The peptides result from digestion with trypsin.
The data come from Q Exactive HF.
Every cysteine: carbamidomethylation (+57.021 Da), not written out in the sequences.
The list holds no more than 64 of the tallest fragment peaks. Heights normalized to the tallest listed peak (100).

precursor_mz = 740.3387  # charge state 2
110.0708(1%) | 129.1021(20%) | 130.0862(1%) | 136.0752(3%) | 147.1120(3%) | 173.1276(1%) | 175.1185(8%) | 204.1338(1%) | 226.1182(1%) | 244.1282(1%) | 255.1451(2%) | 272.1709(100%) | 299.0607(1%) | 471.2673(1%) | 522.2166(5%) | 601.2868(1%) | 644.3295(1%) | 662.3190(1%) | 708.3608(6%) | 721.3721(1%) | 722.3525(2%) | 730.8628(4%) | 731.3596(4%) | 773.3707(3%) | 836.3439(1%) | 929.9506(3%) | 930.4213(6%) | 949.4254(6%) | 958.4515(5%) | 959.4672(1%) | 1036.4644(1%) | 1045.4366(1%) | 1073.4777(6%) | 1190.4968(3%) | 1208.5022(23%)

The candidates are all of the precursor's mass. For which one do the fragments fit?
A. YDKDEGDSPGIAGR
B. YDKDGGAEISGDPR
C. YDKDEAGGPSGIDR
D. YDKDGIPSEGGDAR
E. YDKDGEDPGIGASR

B; YDKDGGAEISGDPR. Per candidate, the matched b and y ions number 5 for A, 12 for B, 7 for C, 5 for D and 5 for E.

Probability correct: 99%
Peak identities:
- 272.1709: y2
- 1208.5022: b12
- 175.1185: y1
- 1073.4777: y11
- 949.4254: b9
- 958.4515: y10
- 522.2166: b4
- 773.3707: y7
- 136.0752: Y immonium
- 1190.4968: b12-H2O
- 255.1451: y2-NH3
- 244.1282: int(DK)
- 644.3295: y6
- 836.3439: b8
- 1036.4644: b10
- 601.2868: y12^2+